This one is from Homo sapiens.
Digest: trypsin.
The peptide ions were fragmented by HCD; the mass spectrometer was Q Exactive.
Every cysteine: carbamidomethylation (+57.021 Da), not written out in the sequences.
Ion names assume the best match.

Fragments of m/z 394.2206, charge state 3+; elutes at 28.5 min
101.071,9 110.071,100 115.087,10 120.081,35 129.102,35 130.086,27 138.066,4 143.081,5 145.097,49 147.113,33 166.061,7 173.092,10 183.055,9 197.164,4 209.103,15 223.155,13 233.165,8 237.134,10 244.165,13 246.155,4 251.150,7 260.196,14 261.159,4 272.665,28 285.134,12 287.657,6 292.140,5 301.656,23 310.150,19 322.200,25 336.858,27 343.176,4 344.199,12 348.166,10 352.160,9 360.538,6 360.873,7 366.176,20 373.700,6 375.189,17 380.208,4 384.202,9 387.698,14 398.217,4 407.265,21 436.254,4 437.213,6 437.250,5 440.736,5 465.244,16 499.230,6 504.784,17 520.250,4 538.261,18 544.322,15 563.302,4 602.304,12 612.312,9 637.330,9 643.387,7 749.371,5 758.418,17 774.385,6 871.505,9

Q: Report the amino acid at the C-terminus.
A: Lysine (K)

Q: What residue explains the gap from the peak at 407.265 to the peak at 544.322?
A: The gap amounts to 137.057; the matching residue is histidine (H) at residue mass 137.059.

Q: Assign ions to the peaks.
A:
m/z 147.113: y1
m/z 260.196: y2
m/z 407.265: y3
m/z 544.322: y4
m/z 272.665: y4^2+
m/z 643.387: y5
m/z 322.200: y5^2+
m/z 758.418: y6
m/z 871.505: y7
m/z 436.254: y7^2+
m/z 504.784: y8^2+
m/z 336.858: y8^3+
m/z 360.538: y9^3+
m/z 173.092: b2
m/z 310.150: b3
m/z 538.261: b5
m/z 637.330: b6
m/z 774.385: b7
m/z 387.698: b7^2+
m/z 129.102: y1-18
m/z 130.086: y1-17
m/z 292.140: b3-18
m/z 520.250: b5-18
m/z 145.097: a2
m/z 209.103: int(AH)
m/z 223.155: int(HI-28)
m/z 233.165: int(FL-28)
m/z 237.134: int(VH)
m/z 251.150: int(HI)
m/z 261.159: int(FL)
m/z 285.134: int(HF)
m/z 352.160: int(DVH)
m/z 366.176: int(HID)
m/z 384.202: int(VHF)
m/z 398.217: int(HFL)
m/z 437.213: int(AHID)
m/z 465.244: int(HIDV)
m/z 499.230: int(DVHF)
m/z 110.071: imm H
m/z 120.081: imm F
m/z 360.873: y9^3+ iso1

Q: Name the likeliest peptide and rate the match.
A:
1. TAHIDVHFLK, probability 0.99